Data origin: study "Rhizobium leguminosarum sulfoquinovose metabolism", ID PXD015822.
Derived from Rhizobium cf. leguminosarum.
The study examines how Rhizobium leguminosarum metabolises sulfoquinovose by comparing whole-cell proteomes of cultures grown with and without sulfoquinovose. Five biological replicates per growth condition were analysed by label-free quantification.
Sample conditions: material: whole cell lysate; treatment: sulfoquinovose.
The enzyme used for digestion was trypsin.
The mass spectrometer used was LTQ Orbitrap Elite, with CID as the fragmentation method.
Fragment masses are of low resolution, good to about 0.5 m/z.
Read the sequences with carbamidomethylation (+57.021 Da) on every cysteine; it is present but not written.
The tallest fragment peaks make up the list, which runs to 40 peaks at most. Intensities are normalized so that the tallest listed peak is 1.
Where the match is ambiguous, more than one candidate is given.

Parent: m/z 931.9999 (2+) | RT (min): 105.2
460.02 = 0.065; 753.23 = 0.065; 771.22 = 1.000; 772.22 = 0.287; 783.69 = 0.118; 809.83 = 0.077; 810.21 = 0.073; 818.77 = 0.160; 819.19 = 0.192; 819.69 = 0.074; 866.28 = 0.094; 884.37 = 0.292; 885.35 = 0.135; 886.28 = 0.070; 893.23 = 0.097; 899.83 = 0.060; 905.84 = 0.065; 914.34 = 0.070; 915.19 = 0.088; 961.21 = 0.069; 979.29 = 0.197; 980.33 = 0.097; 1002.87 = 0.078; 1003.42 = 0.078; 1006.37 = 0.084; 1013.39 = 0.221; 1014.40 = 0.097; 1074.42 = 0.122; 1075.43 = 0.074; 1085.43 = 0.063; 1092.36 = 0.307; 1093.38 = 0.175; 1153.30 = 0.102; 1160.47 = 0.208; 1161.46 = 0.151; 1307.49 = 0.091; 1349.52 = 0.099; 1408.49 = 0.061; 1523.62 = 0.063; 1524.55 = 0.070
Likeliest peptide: ILLDTM[Oxidation]FELPTLEGVR - 99%
Molecular formula: C84H139N19O26S | Monoisotopic mass: 1861.9859 Da | Precursor mass error: -0.4 ppm | Explained intensity: 73% | Bonds covered: 9 of 15 | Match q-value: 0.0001 | Observed mass: 1861.985 Da
Fragment assignments: 460.02 = y4, 771.22 = y7, 884.37 = y8, 1013.39 = y9, 1160.47 = y10, 1307.49 = y11, 1408.49 = y12, 1523.62 = y13, 819.19 = y14^2, 979.29 = b8, 1092.36 = b9, 809.83 = y14-H2O^2, 961.21 = b8-H2O, 1074.42 = b9-H2O, 866.28 = y15-H2O^2 or y8-H2O, 772.22 = y7 iso1, 885.35 = y8 iso1, 980.33 = b8 iso1, 1014.40 = y9 iso1, 1093.38 = b9 iso1, 1161.46 = y10 iso1, 1524.55 = y13 iso1